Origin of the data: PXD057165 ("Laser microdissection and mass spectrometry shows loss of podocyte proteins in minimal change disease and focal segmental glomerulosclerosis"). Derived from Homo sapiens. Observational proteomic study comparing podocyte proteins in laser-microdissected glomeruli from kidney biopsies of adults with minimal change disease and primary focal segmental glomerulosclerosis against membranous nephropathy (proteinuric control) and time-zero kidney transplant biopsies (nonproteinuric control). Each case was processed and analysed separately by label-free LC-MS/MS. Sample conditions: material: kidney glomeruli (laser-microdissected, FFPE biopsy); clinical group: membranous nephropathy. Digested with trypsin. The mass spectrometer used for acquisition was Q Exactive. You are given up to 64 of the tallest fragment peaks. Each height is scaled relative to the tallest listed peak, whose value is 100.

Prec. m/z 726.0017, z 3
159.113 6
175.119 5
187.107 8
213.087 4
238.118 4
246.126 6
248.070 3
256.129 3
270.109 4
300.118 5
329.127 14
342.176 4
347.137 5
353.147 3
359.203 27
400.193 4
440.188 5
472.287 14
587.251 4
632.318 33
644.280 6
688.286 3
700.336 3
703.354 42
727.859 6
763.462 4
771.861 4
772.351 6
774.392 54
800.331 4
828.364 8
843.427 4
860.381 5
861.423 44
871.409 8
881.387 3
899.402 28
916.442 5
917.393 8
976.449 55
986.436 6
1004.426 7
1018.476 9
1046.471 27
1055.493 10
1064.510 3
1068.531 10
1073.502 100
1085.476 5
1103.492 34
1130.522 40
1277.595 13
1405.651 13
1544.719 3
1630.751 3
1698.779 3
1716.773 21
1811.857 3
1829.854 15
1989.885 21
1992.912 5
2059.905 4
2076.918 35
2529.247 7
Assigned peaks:
mz,ion
175.119,y1
359.203,y3
472.287,y4
632.318,y5
703.354,y6
774.392,y7
861.423,y8
976.449,y9
1073.502,y10
1130.522,y11
1277.595,y12
1405.651,y14
771.861,y15(2+)
1716.773,y17
1829.854,y18
1989.885,y19
2076.918,y20
187.107,b2
347.137,b3
828.364,b8
899.402,b9
1046.471,b10
1103.492,b11
342.176,y3-NH3
1055.493,y10-H2O
1811.857,y18-H2O
986.436,y19-H2O(2+)
2059.905,y20-NH3
329.127,b3-H2O
881.387,b9-H2O
1085.476,b11-H2O
159.113,a2
871.409,a9
1018.476,a10
213.087,int. PN[+0.9840]
248.070,int. SC[+57.0215]
270.109,int. GPN[+0.9840]
300.118,int. PN[+0.9840]S
Likeliest peptide: VSC[+57.0215]ISSHGAFGPN[+0.9840]SAAC[+57.0215]LPSR
Assignment confidence: high, 99%
Modifications: carbamidomethylation on C3, deamidation on N13 and carbamidomethylation on C17; Elemental formula: C90H142N28O31S2; Theoretical neutral mass: 2174.9837 Da; Precursor error: -0.2 ppm; Intensity explained: 86%; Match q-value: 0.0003; Protein: Laminin subunit alpha-5 (LAMA5, O15230); Taxon: Homo sapiens; Precursor neutral mass: 2174.983 Da; Residues the ladder does not order: P19-S20